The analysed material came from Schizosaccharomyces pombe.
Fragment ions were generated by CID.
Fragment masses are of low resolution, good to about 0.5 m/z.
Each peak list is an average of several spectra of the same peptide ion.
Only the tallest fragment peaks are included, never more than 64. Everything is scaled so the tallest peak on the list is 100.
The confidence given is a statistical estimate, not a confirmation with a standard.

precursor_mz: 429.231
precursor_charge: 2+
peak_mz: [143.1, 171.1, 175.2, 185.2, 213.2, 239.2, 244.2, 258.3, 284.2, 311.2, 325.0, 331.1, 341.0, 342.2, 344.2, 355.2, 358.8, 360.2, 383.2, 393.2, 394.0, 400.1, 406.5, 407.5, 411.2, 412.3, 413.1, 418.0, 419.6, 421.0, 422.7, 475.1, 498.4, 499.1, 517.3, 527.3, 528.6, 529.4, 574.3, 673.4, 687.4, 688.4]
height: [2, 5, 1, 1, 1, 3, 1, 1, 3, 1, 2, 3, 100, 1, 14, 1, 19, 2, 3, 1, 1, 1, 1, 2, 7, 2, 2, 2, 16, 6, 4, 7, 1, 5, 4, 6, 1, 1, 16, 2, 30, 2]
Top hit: AVC[+57.0215]SVPPK
Reliability: very strong, 99%
Also possible: -
Modifications: carbamidomethylation on C3 | Monoisotopic mass: 856.4477 Da | Matched intensity: 60% | From protein: Tubulin beta chain (nda3, P05219)
Peak labels:
341.0	y3+ +PPK
527.3	y5+ +SV
687.4	y6+ +C[+57.0215]
344.2	y6++
171.1	b2+ +AV
331.1	b3+ +C[+57.0215]
517.3	b5+ +SV
499.1	b5-H2O+
143.1	a2+
688.4	y6+ isotope